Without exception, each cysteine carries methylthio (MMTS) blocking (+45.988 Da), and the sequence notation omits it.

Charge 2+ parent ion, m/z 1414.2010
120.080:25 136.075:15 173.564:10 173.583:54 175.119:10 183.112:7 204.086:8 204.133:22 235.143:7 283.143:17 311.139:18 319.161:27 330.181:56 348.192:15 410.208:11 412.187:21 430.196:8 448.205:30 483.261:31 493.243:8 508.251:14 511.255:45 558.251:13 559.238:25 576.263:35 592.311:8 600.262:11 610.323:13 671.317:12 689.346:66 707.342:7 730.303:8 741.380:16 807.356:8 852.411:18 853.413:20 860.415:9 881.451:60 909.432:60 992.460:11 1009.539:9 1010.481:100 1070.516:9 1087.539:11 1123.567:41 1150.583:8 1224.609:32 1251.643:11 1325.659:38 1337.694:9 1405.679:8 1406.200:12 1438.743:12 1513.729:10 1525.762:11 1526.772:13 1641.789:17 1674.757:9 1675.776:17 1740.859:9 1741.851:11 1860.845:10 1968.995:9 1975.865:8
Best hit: GDLENAFLNLVQCIQNKPLYFADR
Confidence in the match: 0.99
Calculated mass: 2826.3833 Da
Share of listed intensity explained: 21%
Bond coverage: 11 of 23
Source protein: Annexin A2 (Anxa2, P07356)
Protein positions: 250-273
Species: Mus musculus
Observed mass: 2826.387 Da
Fragment matches:
- y7, 881.451
- imm. F, 120.080
- y13, 1641.789
- imm. Y, 136.075
- y4, 508.251
- y5, 671.317
- y14 iso1, 1741.851
- y10, 1251.643
- b10, 1087.539
- b6, 600.262
- y12, 1513.729
- y1, 175.119
- b10-NH3, 1070.516
- y8, 1009.539
- y14, 1740.859
- b8, 860.415
- b7-NH3, 730.303
- internal-PLYFA, 592.311
- precursor-NH3 2+, 1405.679
- internal-PLYFAD, 707.342
Probably co-isolated: VTFYVNENGQCSLTTITGYLQEDGK [z=2] - y2 204.133, y3 319.161, b3 348.192, y4 448.205, b4 511.255, y5 576.263, b5 610.323, y6 689.346, y7 852.411, b7 853.413, y8 909.432, y9 1010.481, y10 1123.567, y11 1224.609, y12 1325.659, y13 1438.743

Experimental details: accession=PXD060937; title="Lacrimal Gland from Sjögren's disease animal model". The origin of the sample is Mus musculus. Experimental condition: material: lacrimal gland; strain: NOR/LtJ (NOD-derived); health: Sjögren's disease model (dry eye); time: 38 weeks of age; extract: urea lysate, S-Trap tryptic digest. Proteolysis: trypsin. The spectra come from Orbitrap Fusion ETD, and fragmentation was by HCD.